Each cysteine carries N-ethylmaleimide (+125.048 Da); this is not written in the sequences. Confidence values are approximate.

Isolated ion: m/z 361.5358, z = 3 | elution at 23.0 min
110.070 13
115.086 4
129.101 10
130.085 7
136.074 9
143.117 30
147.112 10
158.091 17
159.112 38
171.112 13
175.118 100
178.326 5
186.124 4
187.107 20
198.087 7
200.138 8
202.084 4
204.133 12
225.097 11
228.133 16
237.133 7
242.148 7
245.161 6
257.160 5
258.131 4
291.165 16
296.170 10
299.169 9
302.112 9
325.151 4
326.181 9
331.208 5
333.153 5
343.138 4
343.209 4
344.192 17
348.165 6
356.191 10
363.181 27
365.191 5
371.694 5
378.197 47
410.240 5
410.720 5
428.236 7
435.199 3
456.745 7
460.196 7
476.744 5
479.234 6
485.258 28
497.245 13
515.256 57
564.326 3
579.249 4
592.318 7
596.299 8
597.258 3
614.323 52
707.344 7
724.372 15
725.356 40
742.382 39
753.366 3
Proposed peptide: IGGIQVHSSGK
ID confidence: 99%
Mods: none
Chemical formula: C46H79N15O15
Calculated mass: 1081.5880 Da
Mass error: -2.2 ppm
Matched intensity: 62%
Cleavages seen: 10 of 10
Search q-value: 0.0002
Measured neutral mass: 1081.586 Da
Order not fixed by the main ion series: none
Ions assigned:
m/z 110.070: imm(H)
m/z 129.101: y1-H2O
m/z 130.085: y1-NH3
m/z 143.117: a2
m/z 147.112: y1
m/z 171.112: b2
m/z 186.124: y2-H2O
m/z 187.107: y2-NH3
m/z 200.138: a3
m/z 204.133: y2
m/z 225.097: internal HS
m/z 228.133: b3
m/z 237.133: internal VH
m/z 242.148: internal IQ
m/z 258.131: y5++
m/z 291.165: y3
m/z 299.169: internal GIQ
m/z 356.191: internal GGIQ
m/z 363.181: y7-NH3++
m/z 365.191: internal QVH
m/z 371.694: y7++
m/z 378.197: y4
m/z 428.236: y8++
m/z 456.745: y9++
m/z 476.744: y10-NH3++
m/z 485.258: y10++
m/z 497.245: y5-H2O
m/z 515.256: y5
m/z 614.323: y6
m/z 724.372: y7-H2O
m/z 725.356: y7-NH3
m/z 742.382: y7

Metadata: The study covers Yarrowia lipolytica and Rhodotorula toruloides. Recorded for this sample: strain: IFO0880; material: cells; method: label-free data-dependent acquisition, Orbitrap Fusion Lumos. Digestion protease: trypsin. The peptide ions were fragmented by HCD.